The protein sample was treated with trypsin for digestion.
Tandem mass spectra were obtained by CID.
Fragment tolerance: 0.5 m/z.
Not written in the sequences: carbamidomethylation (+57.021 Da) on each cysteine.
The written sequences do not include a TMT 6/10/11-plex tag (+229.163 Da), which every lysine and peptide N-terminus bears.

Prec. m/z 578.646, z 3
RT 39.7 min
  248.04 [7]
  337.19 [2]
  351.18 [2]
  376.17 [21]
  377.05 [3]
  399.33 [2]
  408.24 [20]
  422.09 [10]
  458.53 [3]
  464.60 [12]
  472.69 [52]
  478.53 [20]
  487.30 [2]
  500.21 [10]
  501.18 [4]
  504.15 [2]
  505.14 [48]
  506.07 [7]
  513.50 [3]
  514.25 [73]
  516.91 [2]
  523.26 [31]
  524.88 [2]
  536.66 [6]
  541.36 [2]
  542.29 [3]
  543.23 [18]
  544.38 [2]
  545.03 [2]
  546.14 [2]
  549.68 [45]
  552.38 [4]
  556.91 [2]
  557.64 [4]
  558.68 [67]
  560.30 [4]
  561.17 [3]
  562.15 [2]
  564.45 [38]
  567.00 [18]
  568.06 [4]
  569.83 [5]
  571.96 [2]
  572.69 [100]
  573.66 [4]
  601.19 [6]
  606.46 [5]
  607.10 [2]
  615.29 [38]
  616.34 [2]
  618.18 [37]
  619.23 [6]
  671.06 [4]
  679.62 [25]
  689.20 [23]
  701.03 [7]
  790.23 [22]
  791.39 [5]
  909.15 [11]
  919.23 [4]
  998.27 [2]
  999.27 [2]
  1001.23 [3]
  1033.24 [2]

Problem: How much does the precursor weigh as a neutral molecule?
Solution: First m/z − 1.00728, then × 3: 1732.916 Da.

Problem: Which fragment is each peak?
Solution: y1 (376.17); y2 (505.14); y3 (618.18); y4 (689.20); y5 (790.23); y6 (919.23); b4 (701.03); b4++ (351.18); b5++ (408.24); b6++ (472.69); b7++ (523.26); b8++ (558.68); b9++ (615.29); b10++ (679.62); y3-NH3 (601.19); b7-H2O++ (514.25); b8-H2O++ (549.68); a2 (422.09); precursor-H2O+++ (572.69); y1 isotope (377.05); y2 isotope (506.07); y3 isotope (619.23); y5 isotope (791.39)

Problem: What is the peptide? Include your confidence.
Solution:
#1 GYNHNETALEK (99%)

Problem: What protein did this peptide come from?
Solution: Adhesion G protein-coupled receptor L3 (Adgrl3, Q80TS3), residues 1315 to 1325.